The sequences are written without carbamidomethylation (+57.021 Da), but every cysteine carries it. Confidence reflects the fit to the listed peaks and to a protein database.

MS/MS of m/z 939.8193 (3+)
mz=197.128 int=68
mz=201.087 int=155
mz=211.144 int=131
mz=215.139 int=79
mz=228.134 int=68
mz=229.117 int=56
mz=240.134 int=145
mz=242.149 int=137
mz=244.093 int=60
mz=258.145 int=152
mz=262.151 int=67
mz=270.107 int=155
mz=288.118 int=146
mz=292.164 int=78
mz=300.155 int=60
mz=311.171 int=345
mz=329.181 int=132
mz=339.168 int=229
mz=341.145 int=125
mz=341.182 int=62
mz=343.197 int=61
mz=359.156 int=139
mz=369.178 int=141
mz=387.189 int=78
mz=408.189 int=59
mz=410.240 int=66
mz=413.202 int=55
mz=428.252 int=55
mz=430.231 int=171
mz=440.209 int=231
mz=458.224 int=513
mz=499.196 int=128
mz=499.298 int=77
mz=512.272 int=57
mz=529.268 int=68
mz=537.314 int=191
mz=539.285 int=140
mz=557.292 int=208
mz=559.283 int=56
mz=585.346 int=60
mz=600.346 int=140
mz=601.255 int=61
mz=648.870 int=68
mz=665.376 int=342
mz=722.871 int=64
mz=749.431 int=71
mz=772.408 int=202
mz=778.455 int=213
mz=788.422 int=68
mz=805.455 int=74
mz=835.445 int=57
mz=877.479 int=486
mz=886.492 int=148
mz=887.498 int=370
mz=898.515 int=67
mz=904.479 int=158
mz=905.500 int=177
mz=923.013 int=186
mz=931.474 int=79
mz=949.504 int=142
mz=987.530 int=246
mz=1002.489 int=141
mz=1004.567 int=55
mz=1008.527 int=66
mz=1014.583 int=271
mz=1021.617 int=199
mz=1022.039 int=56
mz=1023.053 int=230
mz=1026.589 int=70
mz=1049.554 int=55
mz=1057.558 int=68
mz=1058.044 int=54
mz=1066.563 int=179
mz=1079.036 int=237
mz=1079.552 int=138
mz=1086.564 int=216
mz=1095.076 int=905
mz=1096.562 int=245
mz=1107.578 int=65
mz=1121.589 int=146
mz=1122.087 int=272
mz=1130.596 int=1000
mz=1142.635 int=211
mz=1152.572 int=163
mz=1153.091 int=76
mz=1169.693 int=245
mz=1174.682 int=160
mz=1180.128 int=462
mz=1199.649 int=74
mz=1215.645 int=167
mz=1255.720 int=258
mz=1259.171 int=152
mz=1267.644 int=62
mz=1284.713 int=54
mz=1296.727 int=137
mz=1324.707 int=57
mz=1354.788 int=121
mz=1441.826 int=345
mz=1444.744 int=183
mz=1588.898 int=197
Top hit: VAESAVAGSAEANAFSVLQHVLGAGPHVK picked at isotope +1
Estimated confidence: very likely, 90%
Modifications: none; Chemical formula: C124H198N36O39; Theoretical neutral mass: 2815.4617 Da; Neutral mass: 2816.436 Da (M+1 peak)
Annotated peaks:
1130.596  y23++
1095.076  y22++
458.224  b5
1180.128  y24++
887.498  y17++
1441.826  y14
665.376  y7
1122.087  y23-NH3++
1014.583  y10
1255.720  y12
987.530  y19++
1096.562  b23-NH3++
440.209  b5-H2O
1023.053  y20++
1086.564  y22-NH3++
778.455  y8
1142.635  y11
557.292  b6
1588.898  y15
537.314  y5
923.013  y18++
1066.563  y21++
430.231  a5
1215.645  y25++
270.107  AES-H2O internal
201.087  AE internal
1259.171  y26++
258.145  SAV internal
1121.589  y23-H2O++
288.118  AES internal
240.134  SAV-H2O internal
369.178  b4-H2O
539.285  b6-H2O
359.156  AESA internal
242.149  LQ internal
329.181  SAVA internal
1354.788  y13
387.189  b4
1057.558  y21-H2O++
228.134  VAG internal
300.155  b3
428.252  SVLQ internal
1058.044  y21-NH3++

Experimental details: The sample was obtained from Homo sapiens. Conditions of this sample: material: lung tissue; clinical group: adjacent non-malignant lung tissue; method: nanoLC-MS/MS, Q Exactive Plus, data-dependent, label-free. Fragmentation technique: HCD.